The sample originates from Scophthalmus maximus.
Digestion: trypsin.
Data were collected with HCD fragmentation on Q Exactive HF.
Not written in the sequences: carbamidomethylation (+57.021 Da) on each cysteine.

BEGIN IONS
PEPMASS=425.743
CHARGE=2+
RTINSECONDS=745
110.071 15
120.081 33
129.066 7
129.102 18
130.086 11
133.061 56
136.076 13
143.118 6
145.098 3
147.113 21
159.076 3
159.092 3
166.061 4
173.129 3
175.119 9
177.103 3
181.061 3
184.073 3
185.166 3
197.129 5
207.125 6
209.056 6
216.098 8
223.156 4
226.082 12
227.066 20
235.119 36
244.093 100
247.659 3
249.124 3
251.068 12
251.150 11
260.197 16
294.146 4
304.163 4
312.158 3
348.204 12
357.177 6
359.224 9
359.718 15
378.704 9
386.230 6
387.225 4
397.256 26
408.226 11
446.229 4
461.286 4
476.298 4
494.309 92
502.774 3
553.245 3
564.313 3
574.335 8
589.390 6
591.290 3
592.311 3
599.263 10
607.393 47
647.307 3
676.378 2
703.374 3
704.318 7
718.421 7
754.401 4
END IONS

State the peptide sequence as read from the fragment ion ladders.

Charge 2+ and m/z 425.743 put the neutral mass of the precursor at 849.471 Da.

y series, read from the C-terminus, starting from water plus a proton (19.018):
y1 147.113: +128.095 = K
y2 260.197: +113.084 = L/I
y3 397.256: +137.059 = H
y4 494.309: +97.053 = P
y5 607.393: +113.084 = L/I
Whole peptide (MH+) minus the last y ion: 243.09 = maybe D + Q, or E + N, or G + W; order not shown

b ladder as read from the N-terminus, with a proton (1.007) as the base:
b2 244.093: +243.086 = maybe D + Q, or E + N, or G + W; order not shown
b3 357.177: +113.084 = L/I
b5 591.290: +234.113 = maybe A + Y, or F + S, or H + P; order not shown
(MH+ - H2O) less the final b ion: 241.18 = maybe K + L/I; order not shown

From these steps alone: [243.086]LPHLK. L is written for L/I.

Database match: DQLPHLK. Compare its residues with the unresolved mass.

243.086 = DQ (calculated 243.086)
Peptide mass: 849.471 Da (calculated).

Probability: 0.99
Fragment annotation: immonium H (110.071), y1-18 (129.102), y1-17 (130.086), y1 (147.113), internal PH-28 (207.125), a2 (216.098), internal HL-28 (223.156), b2-18 (226.082), b2-17 (227.066), internal PH (235.119), b2 (244.093), y4^2 (247.659), internal HL (251.150), y2 (260.197), internal LPH (348.204), b3 (357.177), y6-17^2 (359.718), y3 (397.256), internal LPHL (461.286), y4-18 (476.298), y4 (494.309), b5 (591.290), y5 (607.393), y6-17 (718.421)